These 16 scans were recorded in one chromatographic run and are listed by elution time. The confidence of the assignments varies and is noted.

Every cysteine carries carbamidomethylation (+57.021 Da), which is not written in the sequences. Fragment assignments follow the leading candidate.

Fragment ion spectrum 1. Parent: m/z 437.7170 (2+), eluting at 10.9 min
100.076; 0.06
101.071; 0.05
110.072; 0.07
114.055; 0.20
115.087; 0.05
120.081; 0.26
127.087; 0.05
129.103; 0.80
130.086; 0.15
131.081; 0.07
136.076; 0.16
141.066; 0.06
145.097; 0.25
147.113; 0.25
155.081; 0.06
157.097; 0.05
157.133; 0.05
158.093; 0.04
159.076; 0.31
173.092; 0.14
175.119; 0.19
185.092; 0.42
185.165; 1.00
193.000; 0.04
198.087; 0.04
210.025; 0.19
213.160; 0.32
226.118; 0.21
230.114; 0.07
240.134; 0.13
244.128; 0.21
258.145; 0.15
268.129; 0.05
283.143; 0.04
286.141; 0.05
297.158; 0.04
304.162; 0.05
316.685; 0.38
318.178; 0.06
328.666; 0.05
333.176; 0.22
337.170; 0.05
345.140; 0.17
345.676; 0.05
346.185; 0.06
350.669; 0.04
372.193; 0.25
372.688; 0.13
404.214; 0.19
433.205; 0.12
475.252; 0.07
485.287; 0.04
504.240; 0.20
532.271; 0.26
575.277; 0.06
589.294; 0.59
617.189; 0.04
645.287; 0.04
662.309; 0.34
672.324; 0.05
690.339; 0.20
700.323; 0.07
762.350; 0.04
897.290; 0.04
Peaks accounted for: 147.113: y1 | 333.176: y3 | 404.214: y4 | 475.252: y5 | 532.271: y6 | 589.294: y7 | 690.339: y8 | 345.676: y8²⁺ | 114.055: b1 | 185.092: b2 | 286.141: b3 | 129.103: y1-H2O | 130.086: y1-NH3 | 672.324: y8-H2O | 372.193: y9-H2O²⁺ | 268.129: b3-H2O | 157.097: a2 | 258.145: a3 | 230.114: internal ATG
Putative IDs:
1. [Acetyl]-AATGGAAGEK [firm]
Bonds covered: 8 of 9

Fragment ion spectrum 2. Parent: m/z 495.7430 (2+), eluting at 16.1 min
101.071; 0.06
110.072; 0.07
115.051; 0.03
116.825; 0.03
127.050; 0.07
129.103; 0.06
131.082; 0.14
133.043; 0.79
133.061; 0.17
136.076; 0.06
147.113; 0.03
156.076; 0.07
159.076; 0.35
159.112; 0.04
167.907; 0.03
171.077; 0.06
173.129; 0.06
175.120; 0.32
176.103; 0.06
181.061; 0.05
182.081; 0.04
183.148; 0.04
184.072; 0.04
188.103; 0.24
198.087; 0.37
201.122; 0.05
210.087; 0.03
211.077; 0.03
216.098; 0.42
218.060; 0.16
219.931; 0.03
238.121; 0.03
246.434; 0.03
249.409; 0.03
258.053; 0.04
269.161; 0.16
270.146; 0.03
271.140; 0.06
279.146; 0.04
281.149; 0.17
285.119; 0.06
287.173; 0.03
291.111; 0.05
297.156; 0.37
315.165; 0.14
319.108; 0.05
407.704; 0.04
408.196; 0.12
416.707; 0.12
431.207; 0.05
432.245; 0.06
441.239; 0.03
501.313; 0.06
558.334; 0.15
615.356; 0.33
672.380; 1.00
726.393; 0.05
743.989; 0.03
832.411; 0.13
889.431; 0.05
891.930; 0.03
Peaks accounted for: 175.120: y1 | 501.313: y5 | 558.334: y6 | 615.356: y7 | 672.380: y8 | 832.411: y9 | 416.707: y9²⁺ | 889.431: y10 | 159.076: b2 | 319.108: b3 | 408.196: y9-NH3²⁺ | 131.082: a2 | 291.111: a3 | 133.043: Imm-C(cam)
Putative IDs:
1. TGCGGGGGLVR [firm]
Bonds covered: 7 of 10
From protein: Os12g0569300 protein (LOC_Os12g38150, Q2QND8)
Location: 82-92
Protein's organism: Oryza sativa

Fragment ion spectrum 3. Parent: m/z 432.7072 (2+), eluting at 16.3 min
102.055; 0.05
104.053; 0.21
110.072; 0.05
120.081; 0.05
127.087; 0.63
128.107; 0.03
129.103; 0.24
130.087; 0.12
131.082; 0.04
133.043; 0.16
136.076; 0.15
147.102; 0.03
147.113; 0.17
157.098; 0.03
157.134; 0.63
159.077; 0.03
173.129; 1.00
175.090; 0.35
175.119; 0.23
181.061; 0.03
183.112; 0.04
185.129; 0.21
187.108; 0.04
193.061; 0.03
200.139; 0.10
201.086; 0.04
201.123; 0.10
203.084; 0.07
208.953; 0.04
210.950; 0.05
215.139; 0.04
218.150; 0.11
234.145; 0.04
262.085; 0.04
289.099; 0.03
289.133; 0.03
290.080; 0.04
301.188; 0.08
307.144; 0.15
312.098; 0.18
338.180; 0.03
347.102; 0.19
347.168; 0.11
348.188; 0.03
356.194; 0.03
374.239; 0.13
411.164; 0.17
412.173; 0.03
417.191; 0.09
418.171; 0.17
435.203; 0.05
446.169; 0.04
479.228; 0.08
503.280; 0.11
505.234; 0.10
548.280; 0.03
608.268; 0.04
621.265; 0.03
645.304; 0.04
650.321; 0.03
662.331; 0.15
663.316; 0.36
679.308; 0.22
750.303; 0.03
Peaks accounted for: 147.113: y1 | 307.144: y2 | 435.203: y3 | 662.331: y5 | 203.084: b2 | 129.103: y1-H2O | 130.087: y1-NH3 | 417.191: y3-H2O | 645.304: y5-NH3 | 175.090: a2 | 289.133: a3 | 104.053: Imm-M | 133.043: Imm-C(cam)
Putative IDs:
1. AMNIQCK [firm]
Bonds covered: 4 of 6
From protein: Os07g0114300 protein (OJ1513_F02.133, Q0D908)
Location: 34-40
Protein's organism: Oryza sativa

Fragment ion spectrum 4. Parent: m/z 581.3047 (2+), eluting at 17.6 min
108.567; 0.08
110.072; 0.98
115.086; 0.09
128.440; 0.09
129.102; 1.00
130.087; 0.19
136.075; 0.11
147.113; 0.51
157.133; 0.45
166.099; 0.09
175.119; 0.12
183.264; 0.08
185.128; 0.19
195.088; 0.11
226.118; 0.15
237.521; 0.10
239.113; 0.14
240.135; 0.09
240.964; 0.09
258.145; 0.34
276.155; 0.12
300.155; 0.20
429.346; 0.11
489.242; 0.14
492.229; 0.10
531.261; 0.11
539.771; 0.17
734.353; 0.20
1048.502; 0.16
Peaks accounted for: 147.113: y1 | 276.155: y2 | 492.229: y4 | 734.353: y6 | 489.242: y8²⁺ | 1048.502: y9 | 185.128: b2 | 300.155: b3 | 129.102: y1-H2O | 130.087: y1-NH3 | 258.145: y2-H2O | 157.133: a2
Putative IDs:
1. LADKLESEEK [firm]
Bonds covered: 7 of 9

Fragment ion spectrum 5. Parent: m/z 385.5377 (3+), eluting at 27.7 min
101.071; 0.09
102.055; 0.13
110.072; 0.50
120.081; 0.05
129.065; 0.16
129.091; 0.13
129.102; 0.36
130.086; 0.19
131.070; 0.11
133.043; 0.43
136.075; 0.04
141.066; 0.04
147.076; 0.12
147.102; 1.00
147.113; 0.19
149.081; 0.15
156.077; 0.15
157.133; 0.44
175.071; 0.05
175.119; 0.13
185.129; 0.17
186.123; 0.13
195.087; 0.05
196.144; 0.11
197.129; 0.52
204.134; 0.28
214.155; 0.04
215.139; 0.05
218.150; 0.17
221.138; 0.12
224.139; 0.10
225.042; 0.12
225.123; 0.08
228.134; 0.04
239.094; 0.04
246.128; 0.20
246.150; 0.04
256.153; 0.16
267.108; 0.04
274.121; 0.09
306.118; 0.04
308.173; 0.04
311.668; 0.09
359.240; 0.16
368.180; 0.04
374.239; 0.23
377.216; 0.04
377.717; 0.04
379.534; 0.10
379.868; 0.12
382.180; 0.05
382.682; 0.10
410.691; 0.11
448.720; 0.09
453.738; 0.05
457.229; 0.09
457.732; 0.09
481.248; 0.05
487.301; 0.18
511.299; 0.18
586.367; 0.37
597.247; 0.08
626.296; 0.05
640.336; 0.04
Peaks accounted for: 147.113: y1 | 204.134: y2 | 374.239: y4 | 511.299: y5 | 256.153: y5²⁺ | 640.336: y6 | 377.216: y7²⁺ | 457.229: y8²⁺ | 129.102: y1-H2O | 130.086: y1-NH3 | 186.123: y2-H2O | 311.668: y6-H2O²⁺ | 448.720: y8-NH3²⁺ | 224.139: b2-H2O | 225.123: b2-NH3 | 626.296: b5-H2O | 382.180: b6-H2O²⁺ | 410.691: b7-H2O²⁺ | 101.071: a1 | 214.155: a2 | 379.534: precursor-H2O³⁺ | 228.134: internal GIG | 308.173: internal HGI | 102.055: Imm-E | 110.072: Imm-H | 133.043: Imm-C(cam) | 379.868: precursor-H2O³⁺ iso1 | 457.732: y8²⁺ iso1
Putative IDs:
1. QLCLEHGIGK [firm]
Bonds covered: 7 of 9
From protein: Tubulin gamma-2 chain (TUBG2, O49068)
Location: 24-33
Protein's organism: Oryza sativa

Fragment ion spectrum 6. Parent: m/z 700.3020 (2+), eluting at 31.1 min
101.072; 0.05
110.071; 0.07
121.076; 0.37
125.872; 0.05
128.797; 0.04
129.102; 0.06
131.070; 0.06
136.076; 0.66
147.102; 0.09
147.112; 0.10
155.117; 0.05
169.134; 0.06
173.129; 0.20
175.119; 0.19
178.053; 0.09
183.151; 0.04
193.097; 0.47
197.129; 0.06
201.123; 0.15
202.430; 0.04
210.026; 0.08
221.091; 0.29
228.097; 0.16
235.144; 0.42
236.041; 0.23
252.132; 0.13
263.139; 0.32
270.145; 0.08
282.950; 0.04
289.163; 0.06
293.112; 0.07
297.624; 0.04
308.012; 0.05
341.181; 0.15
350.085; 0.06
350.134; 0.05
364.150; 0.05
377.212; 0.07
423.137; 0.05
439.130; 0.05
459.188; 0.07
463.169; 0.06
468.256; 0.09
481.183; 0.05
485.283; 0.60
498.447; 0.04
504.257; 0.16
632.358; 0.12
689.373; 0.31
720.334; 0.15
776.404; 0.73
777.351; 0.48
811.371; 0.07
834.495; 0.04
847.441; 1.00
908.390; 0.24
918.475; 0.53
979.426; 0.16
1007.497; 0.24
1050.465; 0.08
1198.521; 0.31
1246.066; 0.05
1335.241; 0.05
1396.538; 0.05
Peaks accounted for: 175.119: y1 | 377.212: y3 | 720.334: y6 | 777.351: y7 | 908.390: y8 | 979.426: y9 | 1050.465: y10 | 221.091: b2 | 350.134: b3 | 193.097: a2 | 364.150: internal YEA | 136.076: Imm-Y
Putative IDs:
1. GYEAAMGPMDTTR [firm]
Bonds covered: 8 of 12
From protein: Os03g0605300 protein (OSJNBa0004G03.20, A3AK96)
Location: 183-195
Protein's organism: Oryza sativa

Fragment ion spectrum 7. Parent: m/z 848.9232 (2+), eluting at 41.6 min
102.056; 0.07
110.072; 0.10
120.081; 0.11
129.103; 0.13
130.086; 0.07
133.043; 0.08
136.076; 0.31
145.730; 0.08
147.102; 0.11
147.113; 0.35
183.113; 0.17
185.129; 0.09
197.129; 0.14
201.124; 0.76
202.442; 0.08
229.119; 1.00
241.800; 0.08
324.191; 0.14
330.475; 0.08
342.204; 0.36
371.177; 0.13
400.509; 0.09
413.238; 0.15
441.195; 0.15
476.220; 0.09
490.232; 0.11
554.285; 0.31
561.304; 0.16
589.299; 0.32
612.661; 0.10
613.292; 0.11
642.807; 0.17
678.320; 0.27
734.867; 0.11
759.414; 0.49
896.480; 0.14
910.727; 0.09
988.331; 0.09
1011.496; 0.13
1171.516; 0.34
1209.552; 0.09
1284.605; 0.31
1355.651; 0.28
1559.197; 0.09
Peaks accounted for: 147.113: y1 | 759.414: y6 | 896.480: y7 | 1011.496: y8 | 1171.516: y9 | 1284.605: y10 | 642.807: y10²⁺ | 1355.651: y11 | 678.320: y11²⁺ | 734.867: y12²⁺ | 229.119: b2 | 342.204: b3 | 413.238: b4 | 129.103: y1-H2O | 130.086: y1-NH3 | 324.191: b3-H2O | 102.056: a1 | 201.124: a2 | 185.129: internal IA | 371.177: internal PCL | 110.072: Imm-H | 133.043: Imm-C(cam)
Putative IDs:
1. EVIALCDHPCLLEK [firm]
Bonds covered: 8 of 13

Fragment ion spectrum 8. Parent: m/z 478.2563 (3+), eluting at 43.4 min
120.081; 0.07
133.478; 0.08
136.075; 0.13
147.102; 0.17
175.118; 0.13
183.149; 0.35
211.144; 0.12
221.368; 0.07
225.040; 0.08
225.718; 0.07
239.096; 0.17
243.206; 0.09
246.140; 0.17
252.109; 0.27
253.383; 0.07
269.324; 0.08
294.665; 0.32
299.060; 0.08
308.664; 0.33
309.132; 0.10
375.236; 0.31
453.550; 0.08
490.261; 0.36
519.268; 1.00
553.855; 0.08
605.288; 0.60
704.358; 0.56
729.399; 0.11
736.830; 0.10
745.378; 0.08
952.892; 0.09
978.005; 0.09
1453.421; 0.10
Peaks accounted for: 175.118: y1 | 375.236: y3 | 490.261: y4 | 605.288: y5 | 704.358: y6 | 252.109: b2 | 309.132: b3 | 519.268: b5 | 308.664: b6²⁺ | 729.399: b7 | 183.149: internal PI-CO | 211.144: internal PI
Putative IDs:
1. NHGPIPIVDDLSR [firm]
Bonds covered: 9 of 12
From protein: Sulfite oxidase (Os08g0530400, Q6ZI98)
Location: 52-64
Protein's organism: Oryza sativa

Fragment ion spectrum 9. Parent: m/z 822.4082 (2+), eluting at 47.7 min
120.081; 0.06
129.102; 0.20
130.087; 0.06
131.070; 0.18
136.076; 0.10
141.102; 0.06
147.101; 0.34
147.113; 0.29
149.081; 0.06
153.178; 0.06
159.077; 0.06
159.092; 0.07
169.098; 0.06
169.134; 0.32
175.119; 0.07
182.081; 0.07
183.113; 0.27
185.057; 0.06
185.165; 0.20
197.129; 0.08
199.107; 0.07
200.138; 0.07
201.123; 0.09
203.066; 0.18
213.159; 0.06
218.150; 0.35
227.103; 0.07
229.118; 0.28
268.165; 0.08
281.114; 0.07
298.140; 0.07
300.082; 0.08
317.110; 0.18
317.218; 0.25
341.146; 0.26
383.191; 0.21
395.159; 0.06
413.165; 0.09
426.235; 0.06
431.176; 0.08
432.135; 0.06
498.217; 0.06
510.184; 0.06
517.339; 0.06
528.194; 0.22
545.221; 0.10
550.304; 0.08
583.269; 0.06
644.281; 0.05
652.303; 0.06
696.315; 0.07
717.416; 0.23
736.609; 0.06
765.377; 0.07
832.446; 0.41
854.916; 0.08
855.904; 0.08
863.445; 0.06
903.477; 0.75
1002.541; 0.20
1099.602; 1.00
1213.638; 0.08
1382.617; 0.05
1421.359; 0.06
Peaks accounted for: 147.113: y1 | 218.150: y2 | 317.218: y3 | 517.339: y5 | 717.416: y7 | 832.446: y8 | 903.477: y9 | 1002.541: y10 | 1099.602: y11 | 550.304: y11²⁺ | 1213.638: y12 | 229.118: b2 | 431.176: b4 | 545.221: b5 | 129.102: y1-H2O | 130.087: y1-NH3 | 200.138: y2-H2O | 298.140: b3-H2O | 413.165: b4-H2O | 528.194: b5-NH3 | 201.123: a2 | 169.134: internal PV-CO | 185.057: internal DS-H2O | 185.165: internal IV-CO | 197.129: internal PV | 203.066: internal DS | 213.159: internal IV | 268.165: internal PVA | 317.110: internal SDN | 383.191: internal PVAD | 432.135: internal DSDN | 583.269: internal PVADAE
Putative IDs:
1. LDSDNPVADAESIVAK [firm]
Bonds covered: 11 of 15

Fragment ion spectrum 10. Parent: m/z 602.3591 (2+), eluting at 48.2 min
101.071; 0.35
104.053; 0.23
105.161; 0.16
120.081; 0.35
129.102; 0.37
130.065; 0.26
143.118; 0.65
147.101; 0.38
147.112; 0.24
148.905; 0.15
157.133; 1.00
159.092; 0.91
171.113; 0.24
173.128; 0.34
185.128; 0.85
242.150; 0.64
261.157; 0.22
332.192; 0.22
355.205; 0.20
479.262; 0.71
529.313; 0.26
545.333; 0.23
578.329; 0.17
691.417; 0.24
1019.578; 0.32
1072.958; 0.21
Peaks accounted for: 147.112: y1 | 261.157: y2 | 332.192: y3 | 479.262: y4 | 578.329: y5 | 691.417: y6 | 1019.578: y10 | 185.128: b2 | 242.150: b3 | 129.102: y1-H2O | 157.133: a2 | 120.081: Imm-F
Putative IDs:
1. LAGASLLVFANK [firm]
Bonds covered: 8 of 11
From protein: ADP-ribosylation factor-like protein 2 (Os02g0327100, A0A0P0VIC5)
Location: 115-126
Protein's organism: Oryza sativa

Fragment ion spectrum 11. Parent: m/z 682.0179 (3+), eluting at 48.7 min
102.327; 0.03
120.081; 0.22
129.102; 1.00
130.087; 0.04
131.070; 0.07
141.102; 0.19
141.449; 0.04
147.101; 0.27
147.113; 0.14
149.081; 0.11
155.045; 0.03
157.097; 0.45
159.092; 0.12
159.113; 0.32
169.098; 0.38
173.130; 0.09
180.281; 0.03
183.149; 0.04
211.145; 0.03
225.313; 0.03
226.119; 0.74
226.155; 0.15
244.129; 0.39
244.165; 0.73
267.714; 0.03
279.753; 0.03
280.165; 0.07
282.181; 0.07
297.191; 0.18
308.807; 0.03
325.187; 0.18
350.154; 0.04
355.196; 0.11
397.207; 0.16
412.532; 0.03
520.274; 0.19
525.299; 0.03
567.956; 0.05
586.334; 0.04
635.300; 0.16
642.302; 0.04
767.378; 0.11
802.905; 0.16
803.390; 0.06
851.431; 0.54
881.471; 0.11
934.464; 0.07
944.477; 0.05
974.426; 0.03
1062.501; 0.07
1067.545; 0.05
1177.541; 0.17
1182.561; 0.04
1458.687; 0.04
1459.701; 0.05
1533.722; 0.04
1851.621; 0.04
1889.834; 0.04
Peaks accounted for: 147.113: y1 | 244.165: y2 | 520.274: y4 | 635.300: y5 | 934.464: y7 | 1177.541: y9 | 767.378: y12²⁺ | 802.905: y13²⁺ | 851.431: y14²⁺ | 944.477: y16²⁺ | 157.097: b2 | 244.129: b3 | 130.087: y1-NH3 | 226.155: y2-H2O | 355.196: y3-H2O | 226.119: b3-H2O | 325.187: b4-H2O | 129.102: a2 | 141.102: internal PA-CO | 169.098: internal PA | 282.181: internal PAL | 397.207: internal PALD | 525.299: internal PALDK | 120.081: Imm-F | 159.092: Imm-W
Putative IDs:
1. GVSVPALDKDQLWDFEPK [firm]
Bonds covered: 11 of 17
From protein: V-type proton ATPase catalytic subunit A (Os06g0662000, Q654B4)
Location: 121-138
Protein's organism: Oryza sativa

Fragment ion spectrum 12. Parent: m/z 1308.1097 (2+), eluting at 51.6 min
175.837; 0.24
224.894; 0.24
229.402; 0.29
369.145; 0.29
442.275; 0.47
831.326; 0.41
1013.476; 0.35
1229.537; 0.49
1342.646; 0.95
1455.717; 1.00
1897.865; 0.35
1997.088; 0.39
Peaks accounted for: 442.275: y4 | 1013.476: y8 | 1229.537: y10 | 1342.646: y11 | 1455.717: y12 | 831.326: b8
Putative IDs:
1. DPSCSGNIETVIITDMNYYPVAR [tentative]

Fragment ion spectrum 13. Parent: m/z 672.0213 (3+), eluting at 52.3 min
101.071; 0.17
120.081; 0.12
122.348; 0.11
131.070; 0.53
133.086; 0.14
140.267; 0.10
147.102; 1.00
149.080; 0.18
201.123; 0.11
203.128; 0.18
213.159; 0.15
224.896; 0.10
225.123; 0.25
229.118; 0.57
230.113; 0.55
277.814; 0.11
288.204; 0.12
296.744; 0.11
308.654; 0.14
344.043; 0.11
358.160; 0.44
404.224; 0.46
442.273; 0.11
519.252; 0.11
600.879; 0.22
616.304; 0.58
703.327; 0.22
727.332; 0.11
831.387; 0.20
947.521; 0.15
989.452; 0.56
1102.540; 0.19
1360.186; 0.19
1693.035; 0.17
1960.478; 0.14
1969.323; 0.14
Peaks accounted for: 404.224: y4 | 519.252: y5 | 616.304: y6 | 308.654: y6²⁺ | 703.327: y7 | 831.387: y8 | 989.452: y10 | 1102.540: y11 | 358.160: b3 | 225.123: b2-H2O | 230.113: internal GAT | 101.071: Imm-Q
Putative IDs:
1. [Acetyl]-SLDITQVLLSAQSPDGATR [good]
Bonds covered: 8 of 18
From protein: Importin-beta N-terminal domain containing protein, expressed (LOC_Os12g38110, Q9ZWR4)
Location: 2-20
Protein's organism: Oryza sativa

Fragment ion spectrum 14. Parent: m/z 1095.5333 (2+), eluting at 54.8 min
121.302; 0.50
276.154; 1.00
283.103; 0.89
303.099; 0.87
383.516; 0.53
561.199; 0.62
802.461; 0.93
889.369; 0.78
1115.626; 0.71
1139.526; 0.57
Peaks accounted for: 276.154: y2 | 802.461: y7 | 1115.626: y10 | 303.099: b2 | 561.199: b5 | 889.369: b8
Putative IDs:
1. [Acetyl]-MEGNSTNLDAAIESLLNVEK [good]
Bonds covered: 6 of 19
From protein: Os03g0851300 protein (Os03g0851300, A0A0P0W5I1)
Location: 1-20
Protein's organism: Oryza sativa

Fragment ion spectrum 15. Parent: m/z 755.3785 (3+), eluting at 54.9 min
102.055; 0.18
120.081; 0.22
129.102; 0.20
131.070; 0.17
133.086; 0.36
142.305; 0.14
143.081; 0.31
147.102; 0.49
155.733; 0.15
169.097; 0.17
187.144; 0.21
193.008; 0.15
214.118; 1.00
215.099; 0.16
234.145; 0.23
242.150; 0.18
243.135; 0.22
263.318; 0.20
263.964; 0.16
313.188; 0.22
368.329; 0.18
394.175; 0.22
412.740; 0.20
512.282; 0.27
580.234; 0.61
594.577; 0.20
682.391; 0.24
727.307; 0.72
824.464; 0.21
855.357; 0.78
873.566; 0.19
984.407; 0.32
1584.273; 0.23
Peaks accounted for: 234.145: y2 | 394.175: y3 | 580.234: y5 | 727.307: y6 | 855.357: y8 | 984.407: y9 | 143.081: b2 | 214.118: b3 | 313.188: b4 | 512.282: b6 | 682.391: b8 | 824.464: b10 | 129.102: y1-H2O | 242.150: internal AAV | 243.135: internal LE | 102.055: Imm-E | 120.081: Imm-F
Putative IDs:
1. AAAVAQAVAALETLEGAFGECSK [firm]
Bonds covered: 12 of 22

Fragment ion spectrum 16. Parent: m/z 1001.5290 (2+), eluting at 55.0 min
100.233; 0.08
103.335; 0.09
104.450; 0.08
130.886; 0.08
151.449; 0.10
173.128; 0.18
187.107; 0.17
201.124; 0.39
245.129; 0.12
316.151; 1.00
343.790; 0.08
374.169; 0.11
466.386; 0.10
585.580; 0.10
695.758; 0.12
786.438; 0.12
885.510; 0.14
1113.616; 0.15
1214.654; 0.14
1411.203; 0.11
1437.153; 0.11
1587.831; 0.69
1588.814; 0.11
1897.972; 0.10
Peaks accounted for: 786.438: y7 | 885.510: y8 | 1113.616: y10 | 1214.654: y11 | 1587.831: y14 | 201.124: b2 | 316.151: b3 | 1897.972: y17-NH3 | 173.128: a2 | 245.129: internal PF | 374.169: internal PFE
Putative IDs:
1. SLDVPFETLDVLANEALR [good]
Bonds covered: 7 of 17
From protein: Monothiol glutaredoxin-S7, chloroplastic (GRXS7, Q851Y7)
Location: 104-121
Protein's organism: Oryza sativa

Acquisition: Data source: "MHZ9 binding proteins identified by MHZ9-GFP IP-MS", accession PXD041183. Organism(s): Oryza sativa. The study identifies proteins that bind the rice protein MHZ9 by immunoprecipitation and mass spectrometry. Ethylene-treated etiolated seedlings expressing GFP-MHZ9 were to be compared with wild-type seedlings as negative control. Experimental condition: material: etiolated seedlings; treatment: ethylene; dose: 10 μL/L; time: 8 h ethylene, 2-day-old seedlings; extract: GFP-Trap immunoprecipitation. Protease used: trypsin. The data come from Q Exactive.